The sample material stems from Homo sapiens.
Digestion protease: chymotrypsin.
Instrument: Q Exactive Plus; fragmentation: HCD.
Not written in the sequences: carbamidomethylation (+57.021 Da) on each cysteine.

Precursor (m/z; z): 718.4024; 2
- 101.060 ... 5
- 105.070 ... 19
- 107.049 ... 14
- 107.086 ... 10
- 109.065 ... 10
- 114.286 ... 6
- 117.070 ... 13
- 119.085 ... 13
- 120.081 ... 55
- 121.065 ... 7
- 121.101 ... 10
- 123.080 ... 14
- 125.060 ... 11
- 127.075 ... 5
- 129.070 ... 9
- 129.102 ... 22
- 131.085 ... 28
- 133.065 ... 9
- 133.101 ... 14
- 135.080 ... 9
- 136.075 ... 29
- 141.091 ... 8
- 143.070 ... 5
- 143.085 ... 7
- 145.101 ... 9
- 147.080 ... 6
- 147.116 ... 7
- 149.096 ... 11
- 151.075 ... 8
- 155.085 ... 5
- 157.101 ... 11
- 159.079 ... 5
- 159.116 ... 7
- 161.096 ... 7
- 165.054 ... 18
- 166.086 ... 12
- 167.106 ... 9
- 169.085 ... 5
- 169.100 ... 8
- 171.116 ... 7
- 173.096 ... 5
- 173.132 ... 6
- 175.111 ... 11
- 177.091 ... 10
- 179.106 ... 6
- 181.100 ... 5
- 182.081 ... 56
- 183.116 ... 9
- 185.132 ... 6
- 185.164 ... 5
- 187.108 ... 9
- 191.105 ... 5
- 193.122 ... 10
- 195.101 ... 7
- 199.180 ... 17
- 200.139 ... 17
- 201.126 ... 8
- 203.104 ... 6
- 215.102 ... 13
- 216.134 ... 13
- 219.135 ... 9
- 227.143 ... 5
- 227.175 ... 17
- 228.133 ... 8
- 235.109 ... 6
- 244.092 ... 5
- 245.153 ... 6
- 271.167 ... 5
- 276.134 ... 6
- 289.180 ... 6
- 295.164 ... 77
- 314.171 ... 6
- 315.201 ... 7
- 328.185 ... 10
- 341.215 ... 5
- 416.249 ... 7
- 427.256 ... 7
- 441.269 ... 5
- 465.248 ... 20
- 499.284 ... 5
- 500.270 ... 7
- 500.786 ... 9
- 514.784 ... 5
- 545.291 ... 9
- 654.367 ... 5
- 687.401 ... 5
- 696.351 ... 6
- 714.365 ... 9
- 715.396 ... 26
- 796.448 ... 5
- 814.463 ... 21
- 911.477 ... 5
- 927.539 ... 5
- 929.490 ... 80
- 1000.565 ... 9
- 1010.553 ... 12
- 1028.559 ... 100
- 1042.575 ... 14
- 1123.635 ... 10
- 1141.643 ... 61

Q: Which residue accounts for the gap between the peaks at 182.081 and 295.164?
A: Spacing 113.083 -> leucine or isoleucine (L/I), residue mass 113.084.

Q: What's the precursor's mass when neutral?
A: 1434.790 Da, calculated as (m/z − 1.00728) × 2.

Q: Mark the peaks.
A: 182.081 y1 +Y, 295.164 y2 +L, 216.134 b2 +SK, 315.201 b3 +V, 416.249 b4 +T, 545.291 b5 +E, 715.396 b7 +GL, 814.463 b8 +V, 929.490 b9 +D, 465.248 b9^2, 1028.559 b10 +V, 514.784 b10^2, 1141.643 b11 +I, 796.448 b8-18, 911.477 b9-18, 1010.553 b10-18, 1123.635 b11-18, 687.401 a7, 1000.565 a10, 187.108 int(VD-28), 199.180 int(IL-28), 215.102 int(VD), 227.175 int(IL), 314.171 int(VDV), 328.185 int(LVD), 427.256 int(LVDV), 441.269 int(DVIL), 136.075 imm(Y)

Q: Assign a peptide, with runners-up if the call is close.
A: SKVTEGLVDVILY [99%]

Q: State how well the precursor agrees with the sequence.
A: The calculated m/z equals 718.4058; accordingly, the error equals -4.7 ppm.

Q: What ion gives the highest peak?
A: That's b10 at m/z 1028.559, in other words the first 10 residues (SKVTEGLVDV), charge 1+.

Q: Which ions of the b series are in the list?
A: b2, b3, b4, b5, b7, b8, b9, b10 and b11.

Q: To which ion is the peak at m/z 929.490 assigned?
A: The peak at m/z 929.490 belongs to b9, i.e. the first 9 residues (SKVTEGLVD), charge 1+.